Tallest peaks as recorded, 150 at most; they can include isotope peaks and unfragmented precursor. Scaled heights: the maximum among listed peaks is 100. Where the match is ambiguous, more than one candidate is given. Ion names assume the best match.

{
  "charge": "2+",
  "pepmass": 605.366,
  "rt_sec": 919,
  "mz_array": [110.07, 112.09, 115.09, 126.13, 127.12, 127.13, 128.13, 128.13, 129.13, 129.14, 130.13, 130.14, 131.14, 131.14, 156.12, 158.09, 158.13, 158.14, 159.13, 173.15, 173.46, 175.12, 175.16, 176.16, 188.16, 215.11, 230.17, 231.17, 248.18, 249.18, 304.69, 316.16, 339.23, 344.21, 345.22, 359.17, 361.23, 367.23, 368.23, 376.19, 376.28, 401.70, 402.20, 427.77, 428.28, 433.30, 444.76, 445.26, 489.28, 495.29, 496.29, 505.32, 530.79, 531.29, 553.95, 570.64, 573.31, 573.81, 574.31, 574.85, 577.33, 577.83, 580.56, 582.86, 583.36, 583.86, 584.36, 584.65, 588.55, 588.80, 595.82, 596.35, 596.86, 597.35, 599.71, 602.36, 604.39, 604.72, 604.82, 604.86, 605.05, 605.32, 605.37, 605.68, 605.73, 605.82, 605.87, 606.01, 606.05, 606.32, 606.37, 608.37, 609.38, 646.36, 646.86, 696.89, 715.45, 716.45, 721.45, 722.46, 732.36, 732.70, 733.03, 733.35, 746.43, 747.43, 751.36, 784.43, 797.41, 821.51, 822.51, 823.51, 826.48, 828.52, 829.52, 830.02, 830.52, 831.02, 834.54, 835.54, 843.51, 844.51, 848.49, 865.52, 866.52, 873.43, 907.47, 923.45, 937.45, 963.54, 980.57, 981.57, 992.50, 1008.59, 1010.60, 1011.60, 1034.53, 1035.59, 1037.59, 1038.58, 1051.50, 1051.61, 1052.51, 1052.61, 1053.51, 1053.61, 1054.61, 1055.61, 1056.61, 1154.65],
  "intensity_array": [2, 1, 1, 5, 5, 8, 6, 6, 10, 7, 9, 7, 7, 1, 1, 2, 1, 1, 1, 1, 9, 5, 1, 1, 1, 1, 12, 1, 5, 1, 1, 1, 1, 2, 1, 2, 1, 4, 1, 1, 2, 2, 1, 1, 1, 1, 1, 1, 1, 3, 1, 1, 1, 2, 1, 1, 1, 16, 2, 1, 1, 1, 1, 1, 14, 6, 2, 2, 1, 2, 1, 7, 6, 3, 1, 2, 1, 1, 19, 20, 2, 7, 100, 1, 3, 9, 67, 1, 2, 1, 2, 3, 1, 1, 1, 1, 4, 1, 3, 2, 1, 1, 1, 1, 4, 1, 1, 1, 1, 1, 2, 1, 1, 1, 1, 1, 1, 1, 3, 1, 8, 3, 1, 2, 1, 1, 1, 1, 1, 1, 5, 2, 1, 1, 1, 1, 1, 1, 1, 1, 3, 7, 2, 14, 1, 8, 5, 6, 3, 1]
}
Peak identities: imm. H 110.07; imm. R-NH3 112.09; reporter ion 126.13; reporter ion 127.12; reporter ion 127.13; reporter ion 128.13; reporter ion 128.13; reporter ion 129.13; reporter ion 129.14; reporter ion 130.13; reporter ion 130.14; reporter ion 131.14; reporter ion 131.14; y1-NH3+ 158.09; y1+ 175.12; y2-NH3+ 215.11; intact tag 230.17; intact tag 13C 231.17; a1+ 339.23; y4-NH3+ 359.17; b4++ 361.23; b1+ 367.23; b1+ 13C 368.23; y4+ 376.19; y5+ 489.28; b2+ 495.29; b2+ 13C 496.29; y6+ 602.36; prec++ 605.37; b3+ 608.37; b3+ 13C 609.38; y7+ 715.45; y7+ 13C 716.45; b4+ 721.45; b4+ 13C 722.46; y8-NH3+ 826.48; b5+ 834.54; b5+ 13C 835.54; y8+ 843.51; y8+ 13C 844.51
Sequence: [TMT6plex]-HQLLISGGR, 99%
Modified residues: a TMT 6/10/11-plex tag on the N-terminus
Formula: C50[13C]4H93N16[15N]O14
Cleavages seen: 6 of 8
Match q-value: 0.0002
Protein match: DmX-like protein 1 (DMXL1, Q9Y485)
Taxon: Homo sapiens
Precursor neutral mass: 1208.717 Da
Residues whose order the peaks leave open: S6-G8

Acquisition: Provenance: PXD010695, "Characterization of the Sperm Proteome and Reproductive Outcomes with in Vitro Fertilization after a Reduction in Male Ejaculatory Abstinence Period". Sample origin: Homo sapiens. Sample conditions: material: sperm from semen; clinical group: normal. Digestion protease: trypsin. Fragmentation was carried out by HCD, with Orbitrap Fusion as the instrument.